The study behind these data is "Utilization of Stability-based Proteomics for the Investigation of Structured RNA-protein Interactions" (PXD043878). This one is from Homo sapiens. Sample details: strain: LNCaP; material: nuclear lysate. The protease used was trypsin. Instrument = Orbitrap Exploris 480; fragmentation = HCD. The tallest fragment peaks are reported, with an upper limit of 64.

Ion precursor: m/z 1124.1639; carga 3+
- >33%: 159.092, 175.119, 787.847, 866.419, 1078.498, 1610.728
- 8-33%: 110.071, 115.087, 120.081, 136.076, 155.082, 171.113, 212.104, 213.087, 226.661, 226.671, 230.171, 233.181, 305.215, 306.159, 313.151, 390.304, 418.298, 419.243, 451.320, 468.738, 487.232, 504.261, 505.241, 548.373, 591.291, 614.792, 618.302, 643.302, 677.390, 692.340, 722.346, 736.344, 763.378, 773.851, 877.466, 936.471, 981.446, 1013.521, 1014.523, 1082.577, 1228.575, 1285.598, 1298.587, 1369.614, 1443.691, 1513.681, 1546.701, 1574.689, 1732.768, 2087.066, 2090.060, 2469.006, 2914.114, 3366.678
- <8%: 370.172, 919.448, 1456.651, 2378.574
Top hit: (+304.21)-TRDGSDYEGWCWPGSAGYPDFTNPTMR, probability 99%
Elemental formula: C142[13C]7H209N37[15N]2O47S2; Calculated monoisotopic mass: 3369.4780 Da; Precursor mass error: -2.4 ppm; Matched intensity: 67%; Backbone bonds with an ion: 18 of 26; Source protein: Neutral alpha-glucosidase AB (GANAB, Q14697); Protein positions: 492-518; Protein's organism: Homo sapiens
Annotation:
159.092: Imm-W
1078.498: y(9)
866.419: y(7)
1610.728: y(15)
175.119: y(1)
787.847: b(11)++
736.344: b(10)++
468.738: b(6)++
504.261: y(4)
643.302: b(9)++
155.082: int. PG
936.471: b(6)
305.215: intact tag
136.076: Imm-Y
1285.598: b(9)
1513.681: y(14)
1546.701: a(11)
1298.587: y(11)
677.390: b(3)
981.446: y(8)
213.087: int. PD
618.302: y(5)
1228.575: b(8)
487.232: y(4)-NH3
1574.689: b(11)
614.792: b(8)++
306.159: y(2)
120.081: Imm-F
1369.614: y(12)
212.104: int. NP
313.151: int. TNP
370.172: int. PGSAG
919.448: b(6)-NH3
1456.651: y(13)